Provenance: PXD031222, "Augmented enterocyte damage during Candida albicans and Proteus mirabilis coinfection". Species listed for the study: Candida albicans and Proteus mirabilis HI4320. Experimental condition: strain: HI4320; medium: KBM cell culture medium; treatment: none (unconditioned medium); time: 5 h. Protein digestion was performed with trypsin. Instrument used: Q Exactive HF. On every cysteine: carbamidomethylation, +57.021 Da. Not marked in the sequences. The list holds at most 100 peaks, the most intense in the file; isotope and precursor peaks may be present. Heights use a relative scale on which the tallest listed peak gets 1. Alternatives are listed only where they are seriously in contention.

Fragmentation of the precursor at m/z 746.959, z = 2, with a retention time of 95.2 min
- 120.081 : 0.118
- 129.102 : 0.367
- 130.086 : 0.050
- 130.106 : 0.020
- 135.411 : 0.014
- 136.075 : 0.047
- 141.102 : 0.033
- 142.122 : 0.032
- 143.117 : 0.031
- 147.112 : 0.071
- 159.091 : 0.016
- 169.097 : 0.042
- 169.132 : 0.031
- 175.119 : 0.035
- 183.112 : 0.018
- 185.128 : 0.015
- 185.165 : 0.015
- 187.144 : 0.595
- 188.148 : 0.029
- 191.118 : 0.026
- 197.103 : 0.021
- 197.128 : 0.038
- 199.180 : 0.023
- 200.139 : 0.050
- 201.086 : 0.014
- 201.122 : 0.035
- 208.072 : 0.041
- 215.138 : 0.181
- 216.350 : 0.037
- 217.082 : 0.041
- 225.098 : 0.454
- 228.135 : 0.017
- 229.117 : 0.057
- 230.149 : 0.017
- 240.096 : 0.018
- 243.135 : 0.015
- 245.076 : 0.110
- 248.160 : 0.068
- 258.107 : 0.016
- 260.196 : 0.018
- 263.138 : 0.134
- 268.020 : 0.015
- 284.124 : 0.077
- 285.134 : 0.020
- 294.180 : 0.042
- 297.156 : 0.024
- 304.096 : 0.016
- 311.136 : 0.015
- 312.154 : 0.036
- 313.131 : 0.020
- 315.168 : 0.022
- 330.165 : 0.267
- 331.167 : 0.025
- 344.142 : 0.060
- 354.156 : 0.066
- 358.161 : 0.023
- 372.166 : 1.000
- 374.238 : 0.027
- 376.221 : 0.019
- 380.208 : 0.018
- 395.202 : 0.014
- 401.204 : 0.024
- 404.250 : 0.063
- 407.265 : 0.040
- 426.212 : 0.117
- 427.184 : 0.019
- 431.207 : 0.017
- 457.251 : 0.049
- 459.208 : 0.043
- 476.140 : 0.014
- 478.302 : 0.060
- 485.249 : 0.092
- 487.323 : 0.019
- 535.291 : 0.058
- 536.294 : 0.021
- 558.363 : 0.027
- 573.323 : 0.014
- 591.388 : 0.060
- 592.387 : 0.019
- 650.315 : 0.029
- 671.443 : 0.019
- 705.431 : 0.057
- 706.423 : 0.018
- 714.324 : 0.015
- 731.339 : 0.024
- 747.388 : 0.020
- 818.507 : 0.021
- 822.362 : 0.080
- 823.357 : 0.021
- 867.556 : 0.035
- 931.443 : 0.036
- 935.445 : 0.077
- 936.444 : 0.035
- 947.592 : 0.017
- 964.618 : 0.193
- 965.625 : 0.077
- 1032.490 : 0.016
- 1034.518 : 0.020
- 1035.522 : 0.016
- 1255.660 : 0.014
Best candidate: TIDAKPPVLALNIK
Confidence: firm, 99%
Also possible: none close
Mods: none
Elemental formula: C69H121N17O19
Bond coverage: 11 of 13
Measured neutral mass: 1491.903 Da
Ion assignments:
mz,ion
129.10,y1-18
130.09,y1-17
130.11,y1-18 isotope
147.11,y1
187.14,a2
188.15,a2 isotope
197.13,b2-18
215.14,b2
260.20,y2
294.18,internal PPV
312.15,b3-18
315.17,internal DAK
330.17,b3
331.17,b3 isotope
374.24,y3
401.20,b4
407.27,internal PPVL
478.30,internal PPVLA
487.32,y4
558.36,y5
591.39,internal PPVLAL
592.39,internal PPVLAL isotope
671.44,y6
867.56,y8
947.59,y9-17
964.62,y9
965.63,y9 isotope
Another precursor seems to contribute: TLDEVLGDDMGVTK/2 at m/z 746.86, with y2 248.16, y4 404.25, b4 459.21, y5 535.29, y6 650.32, y8 822.36, y9 935.45, y10 1034.52